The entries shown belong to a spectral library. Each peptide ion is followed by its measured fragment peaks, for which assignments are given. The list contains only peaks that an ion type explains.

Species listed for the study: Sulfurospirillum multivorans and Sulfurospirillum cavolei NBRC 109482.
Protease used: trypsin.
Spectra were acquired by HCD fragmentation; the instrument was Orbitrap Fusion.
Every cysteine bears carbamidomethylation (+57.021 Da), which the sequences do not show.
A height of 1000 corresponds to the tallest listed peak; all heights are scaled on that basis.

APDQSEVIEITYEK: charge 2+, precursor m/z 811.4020
#1 [1210.621,1000] (y10)
#2 [895.478,934] (y7)
#3 [540.267,921] (y4)
#4 [775.884,895] (y13^2+)
#5 [136.076,865] (imm Y)
#6 [782.394,769] (y6)
#7 [994.547,679] (y8)
#8 [341.146,627] (int(PDQ))
#9 [141.102,582] (a2)
#10 [1123.589,564] (y9)
#11 [213.087,526] (int(PD))
#12 [439.219,500] (y3)
#13 [1453.708,481] (y12)
#14 [653.351,425] (y5)
#15 [412.183,419] (b4)
#16 [284.124,390] (b3)
#17 [169.097,389] (b2)
#18 [147.113,353] (y1)
#19 [129.102,351] (y1-H2O)
#20 [276.155,342] (y2)
#21 [258.145,280] (y2-H2O)
#22 [767.373,271] (y13-NH3^2+)
#23 [727.327,268] (b7)
#24 [969.453,241] (b9)
#25 [656.289,240] (int(PDQSEV))
#26 [557.221,237] (int(PDQSE))
#27 [1338.681,235] (y11)
#28 [244.093,229] (int(DQ))
#29 [802.896,222] (precursor-NH3^2+)
#30 [499.215,196] (b5)
#31 [840.411,191] (b8)
#32 [628.259,182] (b6)
#33 [802.398,165] (precursor-H2O^2+)
#34 [1321.656,164] (y11-NH3)
#35 [130.086,153] (y1-NH3)
#36 [428.177,141] (int(PDQS))
#37 [610.247,111] (b6-H2O)
#38 [384.188,110] (a4)
#39 [660.839,107] (y11-H2O^2+)
#40 [1082.538,101] (b10)
#41 [699.333,96] (a7)
#42 [265.118,95] (int(TY))
#43 [266.113,94] (b3-H2O)
Confidence in the match: 99%

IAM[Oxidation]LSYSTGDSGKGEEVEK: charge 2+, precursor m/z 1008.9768
#1 [976.976,1000] (precursor-CH4SO^2+)
#2 [332.164,784] (b3)
#3 [1322.608,690] (y13)
#4 [962.480,450] (y9)
#5 [1134.528,431] (y11)
#6 [1485.672,397] (y14)
#7 [1235.576,390] (y12)
#8 [1572.703,385] (y15)
#9 [690.331,315] (y6)
#10 [916.915,253] (y17^2+)
#11 [276.155,221] (y2)
#12 [532.280,166] (b5)
#13 [999.971,162] (precursor-H2O^2+)
#14 [884.916,162] (y17-CH4SO^2+)
#15 [952.434,160] (y18^2+)
#16 [445.248,146] (b4)
#17 [185.128,144] (b2)
#18 [504.267,135] (y4)
#19 [219.080,132] (int(AM[Oxidation]))
#20 [375.224,132] (y3)
#21 [258.145,131] (y2-H2O)
#22 [147.113,129] (y1)
#23 [268.165,123] (b3-CH4SO)
#24 [1077.506,123] (y10)
#25 [261.127,119] (int(M[Oxidation]L))
#26 [786.855,118] (y15^2+)
#27 [514.270,117] (b5-H2O)
#28 [875.448,115] (y8)
#29 [843.397,111] (y16^2+)
#30 [419.196,107] (int(AM[Oxidation]LS))
#31 [417.253,97] (a4)
#32 [920.435,96] (y18-CH4SO^2+)
#33 [1685.785,93] (y16)
#34 [991.469,90] (b10-CH4SO)
#35 [233.132,86] (int(M[Oxidation]L-CO))
#36 [468.282,84] (b5-CH4SO)
#37 [695.343,84] (b6)
#38 [129.102,81] (y1-H2O)
#39 [677.333,75] (b6-H2O)
#40 [743.339,70] (y14^2+)
#41 [348.158,58] (int(M[Oxidation]LS))
#42 [631.346,57] (b6-CH4SO)
#43 [1055.471,50] (b10)
#44 [818.426,49] (y7)
#45 [1304.595,49] (y13-H2O)
#46 [330.148,48] (int(M[Oxidation]LS-H2O))
#47 [504.286,48] (a5)
#48 [667.349,44] (a6)
#49 [130.086,42] (y1-NH3)
Confidence in the match: 99%

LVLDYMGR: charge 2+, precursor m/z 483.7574
#1 [754.357,1000] (y6)
#2 [185.165,846] (a2)
#3 [526.245,494] (y4)
#4 [641.273,373] (y5)
#5 [213.160,296] (b2)
#6 [853.425,119] (y7)
#7 [136.076,58] (imm Y)
#8 [175.119,56] (y1)
#9 [363.181,53] (y3)
#10 [392.182,50] (int(LDY))
#11 [232.141,37] (y2)
#12 [346.155,37] (y3-NH3)
#13 [229.118,36] (int(LD))
#14 [201.124,30] (int(LD-CO))
#15 [215.114,25] (y2-NH3)
#16 [279.098,20] (int(DY))
#17 [509.219,19] (y4-NH3)
#18 [737.329,19] (y6-NH3)
#19 [158.093,18] (y1-NH3)
#20 [624.245,15] (y5-NH3)
#21 [251.103,13] (int(DY-CO))
#22 [736.347,12] (y6-H2O)
Confidence in the match: 99%